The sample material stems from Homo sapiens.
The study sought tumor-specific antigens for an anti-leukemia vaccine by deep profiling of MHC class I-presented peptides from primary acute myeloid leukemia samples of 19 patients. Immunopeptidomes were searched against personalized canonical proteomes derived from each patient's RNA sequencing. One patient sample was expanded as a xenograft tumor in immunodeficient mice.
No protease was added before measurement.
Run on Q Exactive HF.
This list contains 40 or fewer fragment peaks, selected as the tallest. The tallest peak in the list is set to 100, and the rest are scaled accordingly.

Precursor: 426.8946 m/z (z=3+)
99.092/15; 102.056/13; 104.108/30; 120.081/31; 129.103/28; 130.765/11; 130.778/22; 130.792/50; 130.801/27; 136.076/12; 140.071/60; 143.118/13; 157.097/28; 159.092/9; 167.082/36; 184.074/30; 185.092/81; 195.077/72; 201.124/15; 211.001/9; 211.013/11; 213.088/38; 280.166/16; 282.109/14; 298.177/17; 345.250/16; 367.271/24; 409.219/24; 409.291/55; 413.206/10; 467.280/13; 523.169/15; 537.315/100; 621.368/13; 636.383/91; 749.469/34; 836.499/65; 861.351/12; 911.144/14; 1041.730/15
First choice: ETDPSLVFSRK 99%
Modifications: none
Calculated mass: 1277.6616 Da
Share of listed intensity explained: 38%
From protein: Nipped-B-like protein (NIPBL, Q6KC79)
Location: 1664-1674
Taxon: Homo sapiens
Order not shown by the fragments: E1-D3, F8-K11
Annotation: {"537.315": "y(4)", "636.383": "y(5)", "836.499": "y(7)", "213.088": "b(2)-H2O", "749.469": "y(6)", "120.081": "immonium F", "129.103": "y(1)-H2O", "298.177": "internal-PSL", "280.166": "internal-PSL-H2O", "467.280": "y(8)++", "102.056": "a(1)", "413.206": "internal-DPSL"}